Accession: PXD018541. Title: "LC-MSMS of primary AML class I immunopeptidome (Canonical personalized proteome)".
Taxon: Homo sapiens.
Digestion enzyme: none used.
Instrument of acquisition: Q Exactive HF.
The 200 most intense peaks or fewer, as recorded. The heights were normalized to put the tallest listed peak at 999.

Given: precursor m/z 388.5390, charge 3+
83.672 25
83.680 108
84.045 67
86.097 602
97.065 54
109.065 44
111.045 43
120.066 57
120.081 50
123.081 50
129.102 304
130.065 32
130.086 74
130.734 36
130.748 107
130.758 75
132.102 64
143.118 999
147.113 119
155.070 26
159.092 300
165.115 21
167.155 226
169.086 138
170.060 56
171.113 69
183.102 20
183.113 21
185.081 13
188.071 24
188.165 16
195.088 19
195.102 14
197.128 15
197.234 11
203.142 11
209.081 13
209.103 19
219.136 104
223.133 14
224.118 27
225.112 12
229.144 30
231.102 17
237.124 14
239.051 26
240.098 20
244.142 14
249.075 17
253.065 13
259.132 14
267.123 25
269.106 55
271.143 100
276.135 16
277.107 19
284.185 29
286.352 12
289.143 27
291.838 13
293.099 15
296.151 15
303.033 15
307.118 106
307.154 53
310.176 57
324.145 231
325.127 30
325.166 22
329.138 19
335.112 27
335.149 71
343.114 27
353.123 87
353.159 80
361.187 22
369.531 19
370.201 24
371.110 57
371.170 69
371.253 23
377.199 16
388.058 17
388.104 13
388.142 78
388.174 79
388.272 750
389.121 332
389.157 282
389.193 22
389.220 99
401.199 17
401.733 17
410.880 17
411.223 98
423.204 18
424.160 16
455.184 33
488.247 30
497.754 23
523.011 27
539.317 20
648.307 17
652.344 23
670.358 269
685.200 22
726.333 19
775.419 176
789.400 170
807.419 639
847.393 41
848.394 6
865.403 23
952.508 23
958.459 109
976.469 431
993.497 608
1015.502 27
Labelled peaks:
143.118  a2+
807.419  y6+
993.497  y7+
86.097  imm. L/I
976.469  y7-NH3+
129.102  y1-H2O+
159.092  imm. W
670.358  y5+
324.145  internal-WH
789.400  y6-H2O+
147.113  y1+
411.223  y3+
130.086  y1-NH3+
171.113  b2+
310.176  y2+
269.106  internal-HM
455.184  internal-WHM
488.247  y7-H2O++
652.344  y5-H2O+
539.317  y4+
369.531  y8+++
377.199  b6++
296.151  internal-WH-CO
Peptide call: GLWHMKTYK (firm, 99%)
Mods: none
Calculated mass: 1162.5957 Da
Precursor mass error: -0.5 ppm
Residues whose order the peaks leave open: none